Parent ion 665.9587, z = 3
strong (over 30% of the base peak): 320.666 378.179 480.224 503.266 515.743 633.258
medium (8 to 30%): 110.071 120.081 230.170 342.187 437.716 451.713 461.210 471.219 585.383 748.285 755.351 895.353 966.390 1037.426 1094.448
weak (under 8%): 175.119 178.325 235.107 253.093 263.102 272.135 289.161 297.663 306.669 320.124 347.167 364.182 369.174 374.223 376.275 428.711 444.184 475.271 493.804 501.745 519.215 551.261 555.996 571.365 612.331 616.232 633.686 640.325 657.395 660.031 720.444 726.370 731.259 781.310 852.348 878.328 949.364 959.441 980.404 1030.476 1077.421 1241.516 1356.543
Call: [TMT6plex]-SGEHDFGAAFDGDGDRN [very strong, 99%]
PTMs: a TMT 6/10/11-plex tag on the N-terminus
Calculated mass: 1994.8558 Da
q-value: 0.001
From protein: Phosphoglucomutase-1 (Pgm1, Q9D0F9)
Location: 278-294
Precursor neutral mass: 1994.854 Da
Cleavage: one end was not made by the enzyme
Residues whose order the peaks leave open: S1-G2, G12-D13, G14-D15, R16-N17
What each peak is: imm(H) (110.071); imm(F) (120.081); whole tag (230.170); int. DF-CO (235.107); int. HD (253.093); int. DF (263.102); y2-NH3 (272.135); y2 (289.161); int. DFG (320.124); b4(2+) (320.666); b5-H2O(2+) (369.174); b2 (374.223); b5(2+) (378.179); y4-NH3 (444.184); b6(2+) (451.713); y4 (461.210); b7-H2O(2+) (471.219); a3 (475.271); b7(2+) (480.224); b3 (503.266); b8(2+) (515.743); y10(2+) (519.215); b9(2+) (551.261); a4 (612.331); y6-NH3 (616.232); y6 (633.258); b4 (640.325); y7-NH3 (731.259); y7 (748.285); b5 (755.351); y8-NH3 (878.328); y8 (895.353); y9-NH3 (949.364); b7 (959.441); y9 (966.390); b8 (1030.476); y10 (1037.426); y11-NH3 (1077.421); y11 (1094.448); y12 (1241.516); y13 (1356.543)

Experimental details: Sample species: Mus musculus. Sample conditions: strain: C57BL/6J; material: quadriceps muscle; extract: TiO2 phosphopeptide enrichment (acetyl-lysine flow-through); sex: female; mixed groups: young, aged, aged + Corylin, pooled reference. The protease used was trypsin. Tandem mass spectra were obtained on Orbitrap Fusion Lumos.